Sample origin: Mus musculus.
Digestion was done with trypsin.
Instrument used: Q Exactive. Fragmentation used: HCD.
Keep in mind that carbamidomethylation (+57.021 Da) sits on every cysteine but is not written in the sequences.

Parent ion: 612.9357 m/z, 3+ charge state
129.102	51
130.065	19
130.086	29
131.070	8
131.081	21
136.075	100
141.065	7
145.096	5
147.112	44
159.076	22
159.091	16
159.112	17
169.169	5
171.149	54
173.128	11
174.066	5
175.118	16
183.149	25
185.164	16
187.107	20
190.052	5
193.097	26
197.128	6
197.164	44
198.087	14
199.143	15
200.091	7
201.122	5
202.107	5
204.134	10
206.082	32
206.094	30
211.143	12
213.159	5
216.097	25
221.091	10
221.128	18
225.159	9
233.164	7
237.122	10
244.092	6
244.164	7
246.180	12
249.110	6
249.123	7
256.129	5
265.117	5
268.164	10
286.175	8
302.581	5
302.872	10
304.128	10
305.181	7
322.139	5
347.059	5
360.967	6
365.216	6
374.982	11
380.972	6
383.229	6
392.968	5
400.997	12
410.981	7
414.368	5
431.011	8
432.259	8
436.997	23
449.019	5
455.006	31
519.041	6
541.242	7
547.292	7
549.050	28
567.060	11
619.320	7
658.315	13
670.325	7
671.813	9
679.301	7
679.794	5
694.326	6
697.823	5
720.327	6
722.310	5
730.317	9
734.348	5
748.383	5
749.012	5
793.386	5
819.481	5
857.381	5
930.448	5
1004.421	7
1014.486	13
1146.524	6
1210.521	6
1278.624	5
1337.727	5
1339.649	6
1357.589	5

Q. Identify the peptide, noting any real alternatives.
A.
1) ASGYTFTDYN(deam)M(ox)HWVK | high

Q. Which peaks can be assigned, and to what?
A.
* 129.102 = y1-H2O
* 130.086 = y1-NH3
* 131.081 = a2
* 136.075 = Y immonium
* 141.065 = b2-H2O
* 147.112 = y1
* 159.076 = b2
* 159.091 = W immonium
* 198.087 = b3-H2O
* 216.097 = b3
* 246.180 = y2
* 304.128 = GYT-H2O internal
* 322.139 = GYT internal
* 432.259 = y3
* 679.301 = y10(2+)
* 930.448 = y7-CH4SO
* 1146.524 = y9-CH4SO
* 1210.521 = y9
* 1357.589 = y10

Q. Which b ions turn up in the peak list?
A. b2 and b3.

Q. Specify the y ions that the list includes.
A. y1, y2, y3, y9 and y10.